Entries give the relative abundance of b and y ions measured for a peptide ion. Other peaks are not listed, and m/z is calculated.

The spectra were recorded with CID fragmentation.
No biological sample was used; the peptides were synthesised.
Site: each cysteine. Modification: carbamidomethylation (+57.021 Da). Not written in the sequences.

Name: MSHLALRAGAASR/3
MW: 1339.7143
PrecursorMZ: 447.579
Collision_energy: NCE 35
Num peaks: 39
131.579 1 y2++
167.098 2 y3++
175.119 25 y1
178.573 4 b3++
202.616 4 y4++
219.080 38 b2
231.127 3 y5++
235.115 29 b4++
262.151 9 y2
266.646 6 y6++
270.634 6 b5++
327.176 8 b6++
333.188 15 y3
344.696 48 y7++
356.139 131 b3
401.238 171 y8++
404.225 397 y4
405.226 70 b7++
436.757 927 y9++
461.247 37 y5
469.223 90 b4
469.255 90 b9++
493.299 999 y10++
504.774 23 b10++
532.284 59 y6
540.260 64 b5
540.293 64 b11++
561.828 311 y11++
583.809 20 b12++
605.344 336 y12++
653.344 14 b6
688.385 2 y7
801.469 1 y8
809.445 1 b7
872.506 1 y9
937.504 1 b9
985.590 1 y10
1008.541 1 b10
1079.578 1 b11

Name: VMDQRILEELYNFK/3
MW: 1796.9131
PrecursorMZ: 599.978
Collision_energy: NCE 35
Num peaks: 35
231.116 55 b2
286.147 1 y4++
294.181 14 y2
315.655 3 b5++
346.143 21 b3
372.197 36 b6++
407.211 9 y6++
408.224 48 y3
428.739 53 b7++
471.732 18 y7++
474.202 4 b4
493.260 70 b8++
528.274 19 y8++
557.782 175 b9++
571.287 276 y4
584.816 14 y9++
614.324 73 b10++
630.303 16 b5
662.867 23 y10++
684.372 85 y5
695.855 12 b11++
726.896 114 y11++
743.387 48 b6
752.877 13 b12++
784.409 999 y12++
813.414 109 y6
826.411 16 b13++
849.930 180 y13++
856.471 49 b7
942.457 120 y7
985.514 16 b8
1055.541 25 y8
1114.556 24 b9
1168.625 1 y9
1227.640 4 b10

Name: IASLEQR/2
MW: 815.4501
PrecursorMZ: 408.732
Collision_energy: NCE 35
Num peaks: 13
175.119 42 y1
185.128 299 b2
272.160 54 b3
273.156 10 y4++
303.178 78 y2
316.672 44 y5++
385.245 35 b4
432.220 155 y3
514.287 30 b5
545.304 91 y4
632.336 999 y5
642.346 15 b6
703.373 129 y6

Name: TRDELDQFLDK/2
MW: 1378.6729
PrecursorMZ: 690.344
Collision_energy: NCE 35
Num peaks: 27
258.156 25 b2
262.140 152 y2
325.679 1 y5++
365.672 9 b6++
373.183 78 b3
375.224 101 y3
429.701 17 b7++
439.735 4 y7++
502.226 107 b4
503.235 45 b8++
504.256 38 y8++
522.292 127 y4
559.777 8 b9++
561.769 1 y9++
615.310 100 b5
617.291 9 b10++
639.820 19 y10++
650.351 501 y5
730.337 999 b6
765.378 70 y6
858.395 287 b7
878.462 92 y7
1005.464 340 b8
1007.504 86 y8
1118.548 461 b9
1122.531 124 y9
1233.575 529 b10

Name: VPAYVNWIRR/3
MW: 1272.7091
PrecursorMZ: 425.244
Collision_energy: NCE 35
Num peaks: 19
166.114 1 y2++
175.119 8 y1
197.128 51 b2
222.656 1 y3++
268.166 9 b3
315.695 3 y4++
331.220 5 y2
372.717 11 y5++
431.229 3 b4
444.304 3 y3
503.783 89 y7++
530.297 5 b5
539.301 518 y8++
550.306 4 b9++
587.828 999 y9++
630.383 1 y4
644.340 1 b6
744.426 1 y5
830.420 1 b7

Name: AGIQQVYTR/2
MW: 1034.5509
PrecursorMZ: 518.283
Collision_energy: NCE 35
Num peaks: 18
175.119 59 y1
242.150 240 b3
269.653 2 y4++
276.167 286 y2
333.682 2 y5++
370.208 188 b4
439.230 999 y3
454.253 400 y7++
482.764 60 y8++
498.267 176 b5
538.298 525 y4
597.336 332 b6
666.357 922 y5
760.399 179 b7
794.416 613 y6
861.446 76 b8
907.500 18 y7
964.521 9 y8

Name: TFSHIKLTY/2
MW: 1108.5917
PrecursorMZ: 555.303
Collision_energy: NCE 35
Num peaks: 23
182.081 151 y1
237.111 31 b4++
249.123 184 b2
283.129 251 y2
319.200 9 y5++
336.155 47 b3
357.700 8 b6++
387.729 190 y6++
396.213 59 y3
414.242 64 b7++
431.245 999 y7++
464.766 668 b8++
473.214 262 b4
504.779 99 y8++
524.308 351 y4
586.298 330 b5
637.392 310 y5
714.393 147 b6
774.451 235 y6
827.477 282 b7
861.483 544 y7
928.525 229 b8
1008.551 6 y8

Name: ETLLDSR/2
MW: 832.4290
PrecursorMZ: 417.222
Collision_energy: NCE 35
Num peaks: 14
175.119 27 y1
231.098 26 b2
245.635 2 y4++
262.151 410 y2
302.177 108 y5++
344.182 21 b3
352.701 4 y6++
377.178 999 y3
457.266 17 b4
490.262 280 y4
572.293 43 b5
603.346 79 y5
659.325 1 b6
704.394 1 y6

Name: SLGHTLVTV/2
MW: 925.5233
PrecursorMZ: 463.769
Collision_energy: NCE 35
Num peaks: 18
198.106 1 b4++
201.123 123 b2
219.134 619 y2
258.145 1 b3
305.171 4 b6++
318.202 73 y3
335.200 11 y6++
395.204 30 b4
405.229 777 b8++
420.253 43 y8++
431.286 10 y4
496.251 11 b5
532.334 7 y5
609.336 128 b6
669.393 5 y6
708.404 999 b7
726.414 127 y7
809.452 481 b8

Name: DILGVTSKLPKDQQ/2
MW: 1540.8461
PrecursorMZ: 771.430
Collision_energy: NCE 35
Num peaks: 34
229.118 25 b2
275.135 21 y2
342.202 42 b3
390.162 26 y3
399.224 189 b4
428.748 7 y7++
464.279 4 b9++
472.264 11 y8++
498.292 120 b5
518.257 54 y4
522.788 39 y9++
572.322 32 y10++
576.853 10 b11++
599.340 114 b6
600.833 187 y11++
615.310 999 y5
634.366 61 b12++
657.375 243 y12++
686.372 55 b7
698.396 147 b13++
713.917 124 y13++
728.394 368 y6
814.467 103 b8
856.489 146 y7
927.551 753 b9
943.521 264 y8
1024.604 24 b10
1044.568 622 y9
1143.637 53 y10
1152.699 77 b11
1200.658 162 y11
1267.726 150 b12
1313.742 27 y12
1395.784 21 b13

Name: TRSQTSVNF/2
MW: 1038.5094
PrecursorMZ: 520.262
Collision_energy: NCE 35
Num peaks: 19
166.086 90 y1
258.156 94 b2
280.129 545 y2
287.651 2 b5++
331.167 3 b6++
345.188 12 b3
379.198 80 y3
380.701 58 b7++
437.723 475 b8++
466.230 101 y4
469.738 3 y8++
473.247 100 b4
567.277 63 y5
574.294 165 b5
661.326 156 b6
695.336 5 y6
760.395 999 b7
782.368 102 y7
874.438 280 b8

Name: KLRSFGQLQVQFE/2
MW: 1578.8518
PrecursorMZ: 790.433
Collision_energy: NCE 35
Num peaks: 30
242.186 17 b2
295.129 55 y2
345.208 10 b6++
398.287 50 b3
409.238 14 b7++
423.187 50 y3
465.780 15 b8++
485.319 26 b4
522.256 68 y4
529.809 69 b9++
579.343 162 b10++
632.388 100 b5
643.372 605 b11++
650.314 101 y5
689.409 75 b6
716.907 999 b12++
726.386 167 y12++
763.398 117 y6
817.468 146 b7
891.457 8 y7
930.552 208 b8
948.479 27 y8
1058.611 338 b9
1095.547 18 y9
1157.679 424 b10
1182.579 20 y10
1285.738 80 b11
1338.680 36 y11
1432.806 18 b12
1451.764 53 y12